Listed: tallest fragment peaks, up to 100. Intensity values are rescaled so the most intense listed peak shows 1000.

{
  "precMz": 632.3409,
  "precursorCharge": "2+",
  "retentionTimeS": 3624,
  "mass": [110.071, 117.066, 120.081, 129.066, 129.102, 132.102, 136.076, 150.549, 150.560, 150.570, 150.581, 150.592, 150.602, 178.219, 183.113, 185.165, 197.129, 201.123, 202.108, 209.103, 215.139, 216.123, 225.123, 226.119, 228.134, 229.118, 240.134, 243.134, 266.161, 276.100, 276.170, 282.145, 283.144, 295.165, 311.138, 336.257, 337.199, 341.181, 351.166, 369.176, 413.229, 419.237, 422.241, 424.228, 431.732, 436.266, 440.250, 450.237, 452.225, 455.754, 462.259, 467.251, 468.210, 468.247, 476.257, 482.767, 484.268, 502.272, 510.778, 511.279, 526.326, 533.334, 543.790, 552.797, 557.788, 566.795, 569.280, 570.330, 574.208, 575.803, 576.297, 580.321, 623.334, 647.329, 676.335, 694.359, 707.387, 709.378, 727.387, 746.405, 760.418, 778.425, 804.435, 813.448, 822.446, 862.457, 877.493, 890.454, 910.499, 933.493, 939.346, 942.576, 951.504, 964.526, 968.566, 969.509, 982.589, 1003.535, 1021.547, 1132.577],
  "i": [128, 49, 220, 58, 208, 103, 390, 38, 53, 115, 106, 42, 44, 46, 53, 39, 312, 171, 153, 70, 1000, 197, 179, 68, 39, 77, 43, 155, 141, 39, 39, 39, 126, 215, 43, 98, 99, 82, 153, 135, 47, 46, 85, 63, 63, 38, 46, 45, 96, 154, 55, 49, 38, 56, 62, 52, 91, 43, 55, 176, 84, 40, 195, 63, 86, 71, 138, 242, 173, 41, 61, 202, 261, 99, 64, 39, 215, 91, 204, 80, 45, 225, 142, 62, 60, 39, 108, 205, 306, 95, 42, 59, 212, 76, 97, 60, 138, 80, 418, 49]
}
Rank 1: EIGSVAHKFYL
Confidence: 99%
PTMs: none
Formula: C60H90N14O16
Calculated monoisotopic mass: 1262.6659 Da
Intensity explained: 52%
Bond coverage: 9 of 10
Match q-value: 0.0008
Protein: Protein wntless homolog (WLS, Q5T9L3)
Taxon: Homo sapiens
Neutral mass: 1262.667 Da
Order taken from the database: E1-I2
Peak assignments: y1 132.102, y2 295.165, y4 570.330, y5 707.387, y6 778.425, y7 877.493, y8 964.526, y8 2+ 482.767, y9 1021.547, y9 2+ 511.279, b2 243.134, b7 694.359, b8 822.446, b9 969.509, b10 1132.577, b10 2+ 566.795, y9-H2O 1003.535, y9-H2O 2+ 502.272, b2-H2O 225.123, b3-H2O 282.145, b4-H2O 369.176, b5-H2O 468.247, b7-H2O 676.335, b8-H2O 804.435, b9-H2O 951.504, b9-H2O 2+ 476.257, b10-H2O 2+ 557.788, a2 215.139, parent-H2O 2+ 623.334, internal AH 209.103, internal HK 266.161, internal KF 276.170, internal FY-CO 283.144, internal FY 311.138, internal AHK 337.199, internal HKF 413.229, internal VAHK 436.266, internal AHKF 484.268, internal HKFY 576.297, immonium H 110.071, immonium F 120.081, immonium Y 136.076

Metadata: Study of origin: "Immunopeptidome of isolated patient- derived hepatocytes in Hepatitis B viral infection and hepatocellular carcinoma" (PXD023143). Biological source: Homo sapiens. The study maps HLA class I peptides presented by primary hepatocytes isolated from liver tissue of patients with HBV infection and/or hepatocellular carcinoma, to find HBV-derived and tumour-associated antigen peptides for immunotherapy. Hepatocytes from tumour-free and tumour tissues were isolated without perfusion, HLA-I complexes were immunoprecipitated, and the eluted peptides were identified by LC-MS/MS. The peptides went into the measurement without being digested by a protease. The peptide ions were fragmented by HCD; the mass spectrometer was Orbitrap Fusion Lumos.